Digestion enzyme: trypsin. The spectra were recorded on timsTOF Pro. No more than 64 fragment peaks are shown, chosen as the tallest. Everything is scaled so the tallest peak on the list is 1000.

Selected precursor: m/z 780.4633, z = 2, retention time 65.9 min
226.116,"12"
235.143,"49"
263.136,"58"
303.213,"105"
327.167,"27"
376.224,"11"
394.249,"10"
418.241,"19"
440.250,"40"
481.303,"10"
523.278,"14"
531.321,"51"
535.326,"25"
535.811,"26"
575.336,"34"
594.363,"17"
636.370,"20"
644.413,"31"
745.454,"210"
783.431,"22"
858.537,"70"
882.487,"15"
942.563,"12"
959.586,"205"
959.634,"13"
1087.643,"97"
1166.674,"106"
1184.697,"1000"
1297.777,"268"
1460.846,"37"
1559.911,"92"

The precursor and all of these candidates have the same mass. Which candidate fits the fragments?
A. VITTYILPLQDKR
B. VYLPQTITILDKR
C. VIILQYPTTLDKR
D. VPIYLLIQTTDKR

VYLPQTITILDKR, choice B. Count the b and y ions that match: 3 for A, 13 for B, 4 for C and 4 for D.

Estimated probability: 0.99
Labelled peaks:
226.116 → internal PQ
235.143 → a2
263.136 → b2
303.213 → y2
327.167 → internal PQT
376.224 → b3
418.241 → y3
440.250 → internal LPQT
531.321 → y4
535.326 → y9-H2O++
535.811 → y9-NH3++
644.413 → y5
745.454 → y6
858.537 → y7
942.563 → y8-NH3
959.586 → y8
1087.643 → y9
1166.674 → y10-H2O
1184.697 → y10
1297.777 → y11
1460.846 → y12
1559.911 → precursor